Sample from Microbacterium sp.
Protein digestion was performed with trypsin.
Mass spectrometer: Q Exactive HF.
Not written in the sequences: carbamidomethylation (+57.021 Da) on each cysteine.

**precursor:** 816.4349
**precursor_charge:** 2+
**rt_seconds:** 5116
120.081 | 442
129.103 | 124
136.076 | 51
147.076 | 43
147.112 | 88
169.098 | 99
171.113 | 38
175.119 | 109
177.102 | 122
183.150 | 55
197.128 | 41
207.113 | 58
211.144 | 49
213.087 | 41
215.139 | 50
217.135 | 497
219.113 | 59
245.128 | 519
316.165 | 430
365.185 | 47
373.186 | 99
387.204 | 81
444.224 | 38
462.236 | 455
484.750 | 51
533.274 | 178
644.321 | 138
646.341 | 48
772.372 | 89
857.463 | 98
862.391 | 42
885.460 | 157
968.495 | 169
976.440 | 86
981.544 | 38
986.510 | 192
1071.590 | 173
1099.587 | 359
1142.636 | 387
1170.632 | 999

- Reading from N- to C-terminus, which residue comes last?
  Alanine (A).

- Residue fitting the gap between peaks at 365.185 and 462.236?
  The spacing of 97.051 matches proline (P), whose residue mass is 97.053.

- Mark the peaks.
  - immonium F, 120.08
- y2, 147.08
- AP internal, 169.10
- GI internal, 171.11
- IT-18 internal, 197.13
- IT internal, 215.14
- PF-28 internal, 217.14
- FA internal, 219.11
- PF internal, 245.13
- APF internal, 316.17
- y4, 365.19
- PFAG internal, 373.19
- APFA internal, 387.20
- y5, 462.24
- b9-18^2, 484.75
- y6, 533.27
- b5, 644.32
- b7, 772.37
- a8, 857.46
- b8, 885.46
- b9-18, 968.50
- b9, 986.51
- b10, 1099.59
- a11, 1142.64
- b11, 1170.63

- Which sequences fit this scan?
  RMLQDAGITIAPFAGA
Assignment confidence: 99%
Runners-up: none

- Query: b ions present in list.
  b5, b7, b8, b9, b10 and b11.

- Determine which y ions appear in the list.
  y2, y4, y5 and y6.